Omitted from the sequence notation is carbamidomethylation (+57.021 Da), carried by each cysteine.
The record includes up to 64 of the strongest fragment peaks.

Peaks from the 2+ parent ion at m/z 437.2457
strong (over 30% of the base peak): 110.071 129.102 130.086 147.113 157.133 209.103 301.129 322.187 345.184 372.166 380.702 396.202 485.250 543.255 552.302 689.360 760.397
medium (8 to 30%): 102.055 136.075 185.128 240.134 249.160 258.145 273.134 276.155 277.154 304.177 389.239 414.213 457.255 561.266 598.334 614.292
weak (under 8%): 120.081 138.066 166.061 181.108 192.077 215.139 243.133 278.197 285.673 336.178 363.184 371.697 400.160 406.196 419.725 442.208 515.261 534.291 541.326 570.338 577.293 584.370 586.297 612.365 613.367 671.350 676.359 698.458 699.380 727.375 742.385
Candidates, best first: {"LAHYLEK": 0.99}
Mods: none | Elemental formula: C41H64N10O11 | Theoretical neutral mass: 872.4756 Da | Mass error: +1.4 ppm | Organism: Homo sapiens | Order not fixed by the main ion series: none
Matched peaks: 102.055 immonium E | 110.071 immonium H | 129.102 y1-H2O | 130.086 y1-NH3 | 136.075 immonium Y | 147.113 y1 | 157.133 a2 | 181.108 internal AH-CO | 185.128 b2 | 209.103 internal AH | 215.139 internal LE-CO | 243.133 internal LE | 249.160 internal YL-CO | 258.145 y2-H2O | 273.134 internal HY-CO | 276.155 y2 | 277.154 internal YL | 301.129 internal HY | 304.177 b3-H2O | 322.187 b3 | 336.178 y5-H2O++ | 345.184 y5++ | 371.697 y6-H2O++ | 372.166 internal AHY | 380.702 y6++ | 389.239 y3 | 406.196 internal YLE | 414.213 internal HYL | 457.255 a4 | 485.250 b4 | 534.291 y4-H2O | 543.255 internal HYLE | 552.302 y4 | 570.338 a5 | 598.334 b5 | 671.350 y5-H2O | 689.360 y5 | 699.380 a6 | 727.375 b6 | 742.385 y6-H2O | 760.397 y6

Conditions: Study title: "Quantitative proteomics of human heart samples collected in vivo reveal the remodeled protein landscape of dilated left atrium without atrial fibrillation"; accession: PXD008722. The biological source of the sample is Homo sapiens. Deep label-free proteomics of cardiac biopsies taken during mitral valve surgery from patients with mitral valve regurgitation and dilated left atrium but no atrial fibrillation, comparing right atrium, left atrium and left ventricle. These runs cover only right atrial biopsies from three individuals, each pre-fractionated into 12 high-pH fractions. Recorded for this sample: material: right atrium biopsy; clinical group: mitral valve regurgitation; fraction: 10. The proteins had been digested by trypsin. Tandem mass spectra were obtained on Q Exactive by means of HCD fragmentation.